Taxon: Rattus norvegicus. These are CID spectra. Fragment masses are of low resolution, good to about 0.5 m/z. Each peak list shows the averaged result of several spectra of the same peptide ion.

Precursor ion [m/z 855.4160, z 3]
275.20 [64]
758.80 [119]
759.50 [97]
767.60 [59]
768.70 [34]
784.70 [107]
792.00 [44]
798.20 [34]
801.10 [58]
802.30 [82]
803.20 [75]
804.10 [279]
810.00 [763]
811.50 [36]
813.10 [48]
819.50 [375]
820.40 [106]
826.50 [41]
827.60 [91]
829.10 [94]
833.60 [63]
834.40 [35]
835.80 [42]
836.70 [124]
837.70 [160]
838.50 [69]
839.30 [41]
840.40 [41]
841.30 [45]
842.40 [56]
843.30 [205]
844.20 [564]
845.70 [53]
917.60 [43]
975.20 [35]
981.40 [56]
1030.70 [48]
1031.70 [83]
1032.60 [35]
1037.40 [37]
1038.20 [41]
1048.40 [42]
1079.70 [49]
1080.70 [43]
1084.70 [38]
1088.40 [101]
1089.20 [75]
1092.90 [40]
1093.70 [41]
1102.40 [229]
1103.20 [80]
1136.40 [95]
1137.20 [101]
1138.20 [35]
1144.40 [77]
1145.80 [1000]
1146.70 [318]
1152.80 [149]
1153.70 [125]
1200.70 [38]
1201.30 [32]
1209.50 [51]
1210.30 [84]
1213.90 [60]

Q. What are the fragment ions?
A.
y9+ 1031.70
y19++ 1102.40
y20++ +S 1145.80
y21+++ +H 810.00
b2+ +HH 275.20
b9+ 1048.40
b13++ 767.60
b16++ +TQA 917.60
b19++ +QVD 1088.40
y7+ or b7-H2O+ 802.30
y9+ M+1 1032.60

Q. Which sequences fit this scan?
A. HHSENQSLDRVTETQAQVDELK
Certainty: 0.99

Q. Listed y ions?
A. y9, y19, y20 and y21.

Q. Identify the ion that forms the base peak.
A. Ion y20++ is the peak at m/z 1145.80: the last 20 residues (SENQSLDRVTETQAQVDELK), charge 2+.